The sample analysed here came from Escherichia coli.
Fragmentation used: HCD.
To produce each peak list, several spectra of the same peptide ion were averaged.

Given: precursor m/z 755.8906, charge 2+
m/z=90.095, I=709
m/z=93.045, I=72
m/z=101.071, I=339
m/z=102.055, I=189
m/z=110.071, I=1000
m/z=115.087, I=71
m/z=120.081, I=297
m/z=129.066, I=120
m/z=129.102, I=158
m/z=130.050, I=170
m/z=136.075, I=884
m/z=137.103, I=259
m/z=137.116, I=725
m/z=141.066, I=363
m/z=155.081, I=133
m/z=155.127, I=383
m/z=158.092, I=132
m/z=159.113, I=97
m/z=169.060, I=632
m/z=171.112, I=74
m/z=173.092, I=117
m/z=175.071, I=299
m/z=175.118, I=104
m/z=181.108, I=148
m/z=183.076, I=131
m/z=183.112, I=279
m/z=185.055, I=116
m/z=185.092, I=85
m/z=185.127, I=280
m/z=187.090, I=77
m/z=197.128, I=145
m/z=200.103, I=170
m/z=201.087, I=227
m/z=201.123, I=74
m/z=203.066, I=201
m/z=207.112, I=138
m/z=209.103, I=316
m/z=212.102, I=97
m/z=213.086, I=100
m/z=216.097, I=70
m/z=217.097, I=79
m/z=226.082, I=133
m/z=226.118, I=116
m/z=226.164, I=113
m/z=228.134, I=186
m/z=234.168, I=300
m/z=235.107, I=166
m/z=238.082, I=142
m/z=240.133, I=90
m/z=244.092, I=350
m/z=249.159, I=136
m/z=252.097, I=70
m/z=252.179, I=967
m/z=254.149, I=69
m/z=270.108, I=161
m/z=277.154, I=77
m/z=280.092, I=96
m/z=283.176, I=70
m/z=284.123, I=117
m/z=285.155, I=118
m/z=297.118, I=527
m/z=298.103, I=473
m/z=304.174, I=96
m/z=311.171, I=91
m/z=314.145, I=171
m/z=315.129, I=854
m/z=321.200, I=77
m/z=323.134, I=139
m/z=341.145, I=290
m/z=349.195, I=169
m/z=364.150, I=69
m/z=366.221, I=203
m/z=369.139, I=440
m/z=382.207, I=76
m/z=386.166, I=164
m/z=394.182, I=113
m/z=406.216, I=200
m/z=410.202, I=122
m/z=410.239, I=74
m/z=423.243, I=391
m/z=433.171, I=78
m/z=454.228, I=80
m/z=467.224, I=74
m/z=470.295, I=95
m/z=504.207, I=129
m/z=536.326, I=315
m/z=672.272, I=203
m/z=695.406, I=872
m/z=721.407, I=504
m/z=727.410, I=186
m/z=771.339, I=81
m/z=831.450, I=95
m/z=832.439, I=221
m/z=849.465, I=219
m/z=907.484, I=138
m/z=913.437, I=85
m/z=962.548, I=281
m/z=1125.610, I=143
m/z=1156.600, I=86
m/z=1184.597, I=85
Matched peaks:
* 155.127 = y1 +K(+8)
* 252.179 = y2 +P
* 366.221 = y3 +N
* 423.243 = y4 +G
* 536.326 = y5 +L
* 721.407 = y7 +GQ
* 849.465 = y8 +Q
* 962.548 = y9 +L
* 1125.610 = y10 +Y
* 315.129 = b3 +ANE
* 386.166 = b4 +A
* 137.116 = y1-H2O
* 234.168 = y2-H2O
* 349.195 = y3-NH3
* 406.216 = y4-NH3
* 832.439 = y8-NH3
* 169.060 = b2-NH3
* 297.118 = b3-H2O
* 298.103 = b3-NH3
* 369.139 = b4-NH3
* 158.092 = a2
* 285.155 = LGN internal
* 314.145 = QGQ internal
* 364.150 = EAY internal
* 382.207 = LGNP internal
* 101.071 = immonium Q
* 102.055 = immonium E
* 136.075 = immonium Y
Best hit: ANEAYLQGQLGNPK(+8), 0.99
Theoretical neutral mass: 1509.7667 Da
Matched intensity: 45%
Backbone bonds with an ion: 10 of 13
Protein: Fructose-bisphosphate aldolase class 2 (fbaA, P0AB71)